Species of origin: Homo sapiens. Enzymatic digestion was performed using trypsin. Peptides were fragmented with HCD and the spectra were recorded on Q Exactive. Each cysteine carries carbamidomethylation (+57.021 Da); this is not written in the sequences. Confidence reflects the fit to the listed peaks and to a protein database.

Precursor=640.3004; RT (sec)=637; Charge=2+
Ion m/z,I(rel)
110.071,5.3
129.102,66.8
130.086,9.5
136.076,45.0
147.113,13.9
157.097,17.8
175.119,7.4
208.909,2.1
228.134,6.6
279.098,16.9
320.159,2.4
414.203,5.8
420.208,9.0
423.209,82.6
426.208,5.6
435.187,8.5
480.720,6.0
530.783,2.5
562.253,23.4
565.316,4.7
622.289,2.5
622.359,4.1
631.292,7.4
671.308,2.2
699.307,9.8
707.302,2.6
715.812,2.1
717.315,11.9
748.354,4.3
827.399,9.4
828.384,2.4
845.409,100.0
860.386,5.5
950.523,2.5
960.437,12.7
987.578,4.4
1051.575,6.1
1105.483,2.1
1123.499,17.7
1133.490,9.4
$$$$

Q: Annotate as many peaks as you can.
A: y1 = 147.113; y4 = 420.208; y7 = 748.354; y8 = 845.409; y8(2+) = 423.209; y9 = 960.437; y9(2+) = 480.720; y10 = 1123.499; y10(2+) = 562.253; b2 = 157.097; b3 = 320.159; b4 = 435.187; b8 = 860.386; b11 = 1133.490; y1-NH3 = 130.086; y8-H2O = 827.399; y8-NH3 = 828.384; y8-H2O(2+) = 414.203; y10-H2O = 1105.483; a2 = 129.102; prec-H2O(2+) = 631.292; YD internal = 279.098; DPGR internal = 426.208; imm Y = 136.076

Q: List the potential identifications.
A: GVYDPGRDGSEK
Chance of being right: 99%

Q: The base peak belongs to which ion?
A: The ion observed at m/z 845.409 is y8. It represents the last 8 residues (PGRDGSEK), charge 1+.

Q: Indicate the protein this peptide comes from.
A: RING finger protein 11 (RNF11, Q9Y3C5), residues 83 to 94.

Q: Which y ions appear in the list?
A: y1, y4, y7, y8, y9 and y10.